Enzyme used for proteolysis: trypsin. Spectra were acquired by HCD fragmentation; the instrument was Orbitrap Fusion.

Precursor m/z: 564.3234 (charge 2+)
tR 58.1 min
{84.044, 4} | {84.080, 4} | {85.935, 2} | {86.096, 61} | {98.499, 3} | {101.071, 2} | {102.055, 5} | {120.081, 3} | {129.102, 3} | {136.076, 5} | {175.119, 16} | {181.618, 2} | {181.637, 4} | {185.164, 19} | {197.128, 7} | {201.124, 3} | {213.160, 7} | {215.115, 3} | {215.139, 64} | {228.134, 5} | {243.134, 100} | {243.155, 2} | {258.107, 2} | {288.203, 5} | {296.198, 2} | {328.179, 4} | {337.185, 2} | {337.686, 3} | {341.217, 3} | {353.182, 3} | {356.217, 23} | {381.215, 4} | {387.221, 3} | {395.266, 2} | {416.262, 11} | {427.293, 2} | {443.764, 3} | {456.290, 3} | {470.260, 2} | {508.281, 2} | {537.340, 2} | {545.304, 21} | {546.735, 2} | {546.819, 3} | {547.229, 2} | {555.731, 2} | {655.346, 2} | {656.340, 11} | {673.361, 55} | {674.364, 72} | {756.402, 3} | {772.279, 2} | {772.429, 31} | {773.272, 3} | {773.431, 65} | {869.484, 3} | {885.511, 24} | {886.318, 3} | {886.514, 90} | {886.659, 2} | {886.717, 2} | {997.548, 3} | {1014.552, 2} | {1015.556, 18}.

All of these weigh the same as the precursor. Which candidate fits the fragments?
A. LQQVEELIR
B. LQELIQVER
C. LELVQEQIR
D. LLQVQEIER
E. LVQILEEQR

C, LELVQEQIR.

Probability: 99%
Annotation: b2 (243.134), a2 (215.139), immonium L/I (86.096), y5 (673.361), y6 (772.429), y7 (885.511), b3 (356.217), y4 (545.304), int(LV-CO) (185.164), y1 (175.119), y5-NH3 (656.340), y3 (416.262), int(LV) (213.160), int(VQ) (228.134), immonium E (102.055), y2 (288.203), immonium E-H2O (84.044), y5-H2O^2 (328.179), int(LVQ) (341.217), y8 (1014.552), immonium Q (101.071), int(QE) (258.107), y5^2 (337.185), y5-H2O (655.346), int(ELVQ) (470.260)